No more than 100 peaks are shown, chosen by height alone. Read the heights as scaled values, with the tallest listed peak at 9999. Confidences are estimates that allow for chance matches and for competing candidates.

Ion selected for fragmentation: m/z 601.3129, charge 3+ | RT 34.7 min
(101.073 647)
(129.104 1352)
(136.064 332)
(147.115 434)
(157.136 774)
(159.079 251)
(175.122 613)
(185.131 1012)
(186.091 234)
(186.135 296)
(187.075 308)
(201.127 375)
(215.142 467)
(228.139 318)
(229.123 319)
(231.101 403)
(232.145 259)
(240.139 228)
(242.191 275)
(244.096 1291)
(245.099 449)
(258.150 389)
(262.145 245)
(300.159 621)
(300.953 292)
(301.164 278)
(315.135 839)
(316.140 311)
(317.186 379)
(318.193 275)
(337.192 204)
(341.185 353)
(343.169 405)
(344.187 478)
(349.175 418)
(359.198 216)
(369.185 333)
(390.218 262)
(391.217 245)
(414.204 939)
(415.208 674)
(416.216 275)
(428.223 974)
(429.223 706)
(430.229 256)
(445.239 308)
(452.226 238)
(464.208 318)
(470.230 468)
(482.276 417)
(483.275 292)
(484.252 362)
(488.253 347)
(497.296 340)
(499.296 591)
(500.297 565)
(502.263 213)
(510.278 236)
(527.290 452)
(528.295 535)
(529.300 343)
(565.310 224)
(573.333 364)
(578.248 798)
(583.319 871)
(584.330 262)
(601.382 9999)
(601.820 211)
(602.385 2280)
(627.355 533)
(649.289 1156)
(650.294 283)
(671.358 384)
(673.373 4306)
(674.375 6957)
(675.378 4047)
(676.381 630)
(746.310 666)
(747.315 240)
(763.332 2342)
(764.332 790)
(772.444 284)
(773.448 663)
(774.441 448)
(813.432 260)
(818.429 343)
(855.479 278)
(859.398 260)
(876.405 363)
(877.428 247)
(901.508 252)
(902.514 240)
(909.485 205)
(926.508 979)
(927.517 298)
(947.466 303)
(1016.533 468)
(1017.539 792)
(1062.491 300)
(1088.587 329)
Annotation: 147.115 -> y1 +K | 262.145 -> y2 +D | 349.175 -> y3 +S | 464.208 -> y4 +D | 578.248 -> y5 +N | 649.289 -> y6 +A | 763.332 -> y7 +N | 876.405 -> y8 +L | 947.466 -> y9 +A | 1062.491 -> y10 +D | 242.191 -> b2 +LK | 499.296 -> b4 +QE | 627.355 -> b5 +Q | 855.479 -> b7 +ID | 926.508 -> b8 +A | 129.104 -> y1-H2O | 746.310 -> y7-NH3 | 859.398 -> y8-NH3 | 482.276 -> b4-NH3 | 909.485 -> b8-NH3 | 101.073 -> Q immonium | 650.294 -> y6 13C | 747.315 -> y7-NH3 13C | 764.332 -> y7 13C | 927.517 -> b8 13C
Peptide call: LKQEQIDALNANDSDK (prob. 0.99)
Theoretical neutral mass: 1800.8854 Da | Error: +17.5 ppm | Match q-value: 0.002 | Taxon: Brochothrix thermosphacta | Order not fixed by the main ion series: L1-K2, Q3-E4

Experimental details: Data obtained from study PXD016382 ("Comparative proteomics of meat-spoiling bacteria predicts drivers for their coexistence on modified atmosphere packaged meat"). Recorded for this sample: material: bacterial cells; medium: meat simulation medium; time: exponential growth phase. Protein digestion was performed with trypsin. For these measurements the instrument was Q Exactive HF-X and fragmentation was done by HCD.